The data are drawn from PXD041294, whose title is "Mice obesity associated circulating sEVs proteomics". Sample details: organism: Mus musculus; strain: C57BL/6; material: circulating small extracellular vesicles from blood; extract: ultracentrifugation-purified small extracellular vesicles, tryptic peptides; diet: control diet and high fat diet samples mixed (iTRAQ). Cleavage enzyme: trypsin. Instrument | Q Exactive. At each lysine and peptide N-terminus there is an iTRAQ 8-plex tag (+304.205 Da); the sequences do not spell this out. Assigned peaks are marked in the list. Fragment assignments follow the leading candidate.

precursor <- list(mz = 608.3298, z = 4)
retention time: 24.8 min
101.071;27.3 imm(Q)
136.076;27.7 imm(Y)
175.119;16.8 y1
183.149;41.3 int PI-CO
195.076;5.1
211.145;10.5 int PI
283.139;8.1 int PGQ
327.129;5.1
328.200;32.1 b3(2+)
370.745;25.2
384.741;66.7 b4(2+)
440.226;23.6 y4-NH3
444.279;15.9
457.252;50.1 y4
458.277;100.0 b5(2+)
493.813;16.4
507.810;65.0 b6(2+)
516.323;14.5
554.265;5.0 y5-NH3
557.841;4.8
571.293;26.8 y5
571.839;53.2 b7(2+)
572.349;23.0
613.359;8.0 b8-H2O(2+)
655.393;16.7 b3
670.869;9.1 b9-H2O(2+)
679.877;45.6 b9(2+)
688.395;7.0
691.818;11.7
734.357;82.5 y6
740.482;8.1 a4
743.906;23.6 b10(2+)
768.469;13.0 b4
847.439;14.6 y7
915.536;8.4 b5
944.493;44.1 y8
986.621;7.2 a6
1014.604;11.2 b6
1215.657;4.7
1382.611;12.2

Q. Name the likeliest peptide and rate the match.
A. RGHIFVQTDQPIYNPGQR
Confidence: high, 99%

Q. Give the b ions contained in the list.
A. b3, b4, b5, b6, b7, b9 and b10.

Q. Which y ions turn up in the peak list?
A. y1, y4, y5, y6, y7 and y8.

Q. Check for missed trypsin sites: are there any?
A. Missed sites: 1, after R1.